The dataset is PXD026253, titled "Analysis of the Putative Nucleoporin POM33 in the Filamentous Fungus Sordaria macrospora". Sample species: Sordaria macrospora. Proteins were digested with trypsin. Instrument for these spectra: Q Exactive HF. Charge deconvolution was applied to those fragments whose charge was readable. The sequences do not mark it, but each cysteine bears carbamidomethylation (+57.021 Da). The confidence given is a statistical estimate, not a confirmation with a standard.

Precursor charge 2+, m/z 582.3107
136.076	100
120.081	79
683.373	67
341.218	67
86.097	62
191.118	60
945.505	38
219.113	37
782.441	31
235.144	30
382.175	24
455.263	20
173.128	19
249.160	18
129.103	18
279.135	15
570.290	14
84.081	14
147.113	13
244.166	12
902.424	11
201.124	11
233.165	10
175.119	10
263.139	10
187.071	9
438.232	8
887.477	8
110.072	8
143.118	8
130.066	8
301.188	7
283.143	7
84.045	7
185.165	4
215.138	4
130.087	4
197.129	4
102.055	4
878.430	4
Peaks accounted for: 84.081 imm(K-NH3); 86.097 imm(L/I); 120.081 imm(F); 129.103 y1-H2O; 130.087 y1-NH3; 136.076 imm(Y); 147.113 y1; 191.118 a2; 219.113 b2; 235.144 int. YV-CO; 244.166 y2; 263.139 int. YV; 341.218 y3; 382.175 b3; 438.232 y4-NH3; 455.263 y4; 570.290 y5; 683.373 y6; 782.441 y7; 945.505 y8
Candidate: AFYVLDNPPK
Chance of being right: 0.99
Modified residues: none
Formula: C56H82N12O15
Precursor mass error: +3.9 ppm
Backbone bonds with an ion: 8 of 9
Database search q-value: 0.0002
Taxon: Sordaria macrospora
Precursor neutral mass: 1162.607 Da
Residues whose order the peaks leave open: A1-F2